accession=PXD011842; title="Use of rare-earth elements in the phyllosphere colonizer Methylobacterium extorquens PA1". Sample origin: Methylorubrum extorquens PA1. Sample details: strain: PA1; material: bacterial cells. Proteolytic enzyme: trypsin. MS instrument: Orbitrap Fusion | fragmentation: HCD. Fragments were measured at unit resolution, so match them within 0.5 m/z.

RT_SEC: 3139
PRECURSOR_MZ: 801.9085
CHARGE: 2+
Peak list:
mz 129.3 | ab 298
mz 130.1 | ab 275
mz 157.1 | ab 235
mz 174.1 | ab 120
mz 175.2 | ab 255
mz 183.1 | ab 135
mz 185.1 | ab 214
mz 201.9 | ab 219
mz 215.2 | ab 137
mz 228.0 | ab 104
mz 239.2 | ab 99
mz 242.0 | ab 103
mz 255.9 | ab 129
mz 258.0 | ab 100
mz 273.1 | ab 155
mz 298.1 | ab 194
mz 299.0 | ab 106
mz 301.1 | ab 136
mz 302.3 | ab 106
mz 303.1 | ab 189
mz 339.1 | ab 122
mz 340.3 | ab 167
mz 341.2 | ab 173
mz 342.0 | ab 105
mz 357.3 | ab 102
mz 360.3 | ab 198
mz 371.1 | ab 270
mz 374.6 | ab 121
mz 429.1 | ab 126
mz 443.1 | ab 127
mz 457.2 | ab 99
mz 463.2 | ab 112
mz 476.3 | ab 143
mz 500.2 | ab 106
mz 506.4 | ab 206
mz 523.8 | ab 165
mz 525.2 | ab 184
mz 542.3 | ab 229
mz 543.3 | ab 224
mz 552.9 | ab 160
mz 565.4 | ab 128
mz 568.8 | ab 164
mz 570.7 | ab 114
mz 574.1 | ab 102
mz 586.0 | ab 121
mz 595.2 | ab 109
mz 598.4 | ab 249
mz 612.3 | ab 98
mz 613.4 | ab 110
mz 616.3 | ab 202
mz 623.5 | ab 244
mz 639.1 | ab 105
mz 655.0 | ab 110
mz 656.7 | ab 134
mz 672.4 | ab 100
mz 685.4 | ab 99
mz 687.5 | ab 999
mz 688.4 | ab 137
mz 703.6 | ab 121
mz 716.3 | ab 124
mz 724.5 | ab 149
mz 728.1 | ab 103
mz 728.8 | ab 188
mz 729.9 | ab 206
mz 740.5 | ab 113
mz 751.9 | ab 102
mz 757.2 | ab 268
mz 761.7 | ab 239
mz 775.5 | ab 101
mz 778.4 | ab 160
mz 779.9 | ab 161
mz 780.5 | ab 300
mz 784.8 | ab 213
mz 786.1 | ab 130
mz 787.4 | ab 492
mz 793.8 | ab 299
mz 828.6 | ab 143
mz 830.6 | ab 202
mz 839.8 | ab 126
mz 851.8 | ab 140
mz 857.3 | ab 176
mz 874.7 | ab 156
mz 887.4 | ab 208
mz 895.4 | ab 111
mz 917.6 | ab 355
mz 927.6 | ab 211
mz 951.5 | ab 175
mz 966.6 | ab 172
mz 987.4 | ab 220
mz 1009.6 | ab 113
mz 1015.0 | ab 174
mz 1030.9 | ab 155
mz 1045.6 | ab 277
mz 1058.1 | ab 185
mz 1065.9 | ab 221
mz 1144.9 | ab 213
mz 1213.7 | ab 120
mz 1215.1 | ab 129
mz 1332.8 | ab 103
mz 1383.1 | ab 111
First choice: TEAEREAEAIISGAR (confidence 0.99)
Modifications: none | Formula: C65H111N21O26 | Calculated monoisotopic mass: 1601.8009 Da | Precursor mass error: +1.0 ppm | Intensity explained: 15% | Cleavages seen: 7 of 14 | Taxon: Methylorubrum extorquens | Neutral mass: 1601.802 Da
Peak annotations: 175.2 [y1], 303.1 [y3], 687.5 [y7], 716.3 [b6], 787.4 [b7], 887.4 [y9], 987.4 [b9], 1213.7 [b11]